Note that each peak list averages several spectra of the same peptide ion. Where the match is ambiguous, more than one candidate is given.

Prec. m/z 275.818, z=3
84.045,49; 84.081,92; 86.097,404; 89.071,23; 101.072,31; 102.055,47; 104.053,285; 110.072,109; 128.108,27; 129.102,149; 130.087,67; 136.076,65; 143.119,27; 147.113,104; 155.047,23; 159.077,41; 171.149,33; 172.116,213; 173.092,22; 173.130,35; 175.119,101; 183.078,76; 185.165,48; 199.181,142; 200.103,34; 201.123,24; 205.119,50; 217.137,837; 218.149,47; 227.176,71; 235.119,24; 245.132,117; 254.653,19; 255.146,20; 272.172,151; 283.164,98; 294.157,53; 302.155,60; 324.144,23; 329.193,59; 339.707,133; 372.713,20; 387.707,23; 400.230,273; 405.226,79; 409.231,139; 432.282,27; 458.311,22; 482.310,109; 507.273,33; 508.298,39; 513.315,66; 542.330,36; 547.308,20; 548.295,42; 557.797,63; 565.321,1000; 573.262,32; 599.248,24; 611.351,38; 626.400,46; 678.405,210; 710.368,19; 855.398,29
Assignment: M[Oxidation]IGVHPR 99%
Calculated mass: 824.4327 Da
Cleavages seen: 6 of 6
Source protein: Phosphoenolpyruvate synthase (ppsA, P23538)
Residues: 519-525
Organism: Escherichia coli
Matched peaks: 86.097 Imm-L/I; 104.053 Imm-M; 110.072 Imm-H; 175.119 y1; 205.119 y3++; 235.119 internal-HP; 254.653 y4++; 255.146 y2-NH3; 272.172 y2; 283.164 y5++; 294.157 internal-GVH; 339.707 y6++; 409.231 y3; 508.298 y4; 548.295 y5-NH3; 565.321 y5; 678.405 y6

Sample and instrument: Species sampled: Escherichia coli. Fragmented by HCD.